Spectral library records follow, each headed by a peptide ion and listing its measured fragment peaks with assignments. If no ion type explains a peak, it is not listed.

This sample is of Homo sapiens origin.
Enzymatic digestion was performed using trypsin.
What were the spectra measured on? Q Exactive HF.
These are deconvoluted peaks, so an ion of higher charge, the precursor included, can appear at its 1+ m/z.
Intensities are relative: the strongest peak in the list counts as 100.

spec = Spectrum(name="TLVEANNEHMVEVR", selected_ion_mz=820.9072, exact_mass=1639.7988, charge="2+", peaks=[(175.119, 30.9, "y1"), (187.144, 100.0, "a2"), (215.139, 90.6, "b2"), (274.187, 36.5, "y2"), (633.340, 17.2, "y5"), (770.393, 32.3, "y6"), (1127.526, 32.1, "y9"), (1198.566, 64.2, "y10")])
P(correct): 99%